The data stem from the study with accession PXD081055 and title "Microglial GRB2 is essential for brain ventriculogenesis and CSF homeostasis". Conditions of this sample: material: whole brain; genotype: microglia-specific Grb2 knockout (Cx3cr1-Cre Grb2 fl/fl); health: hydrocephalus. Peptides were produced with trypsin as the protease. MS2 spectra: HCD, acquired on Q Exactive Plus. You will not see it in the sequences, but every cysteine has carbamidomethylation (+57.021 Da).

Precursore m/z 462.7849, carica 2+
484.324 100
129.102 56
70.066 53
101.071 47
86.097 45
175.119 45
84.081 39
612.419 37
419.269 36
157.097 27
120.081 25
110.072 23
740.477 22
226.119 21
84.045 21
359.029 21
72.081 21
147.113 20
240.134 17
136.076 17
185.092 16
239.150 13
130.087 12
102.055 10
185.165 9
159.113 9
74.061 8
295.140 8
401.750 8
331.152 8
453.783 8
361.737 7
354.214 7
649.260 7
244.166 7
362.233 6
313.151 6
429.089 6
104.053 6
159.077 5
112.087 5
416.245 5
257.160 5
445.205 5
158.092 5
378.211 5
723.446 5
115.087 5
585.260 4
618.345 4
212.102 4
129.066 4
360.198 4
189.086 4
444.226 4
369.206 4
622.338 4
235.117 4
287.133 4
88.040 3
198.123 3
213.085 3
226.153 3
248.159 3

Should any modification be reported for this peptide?
No, there is none to report.

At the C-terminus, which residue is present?
Residue: arginine (R).

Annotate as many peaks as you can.
- y1 +R, 175.119
- y4 +PIV, 484.324
- y5 +K, 612.419
- y6 +Q, 740.477
- y7 2+ +P, 419.269
- b2 +SP, 185.092
- b3 +Q, 313.151
- y1-NH3, 158.092
- y2-NH3, 257.160
- y6-NH3, 723.446
- y6-NH3 2+, 362.233
- b3-H2O, 295.140
- a2, 157.097
- precursor-H2O 2+, 453.783
- PQ-CO internal, 198.123
- PQ internal, 226.119
- KP internal, 226.153
- PQK internal, 354.214
- imm(P), 70.066
- imm(V), 72.081
- imm(Q-NH3), 84.045
- imm(K-NH3), 84.081
- imm(L/I), 86.097
- imm(Q), 101.071
- imm(R-NH3), 112.087

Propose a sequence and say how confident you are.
{"SPQKPIVR": "99%"}

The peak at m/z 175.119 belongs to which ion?
m/z 175.119 corresponds to y1, i.e. the last residue (R), charge 1+.

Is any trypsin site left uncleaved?
No, none.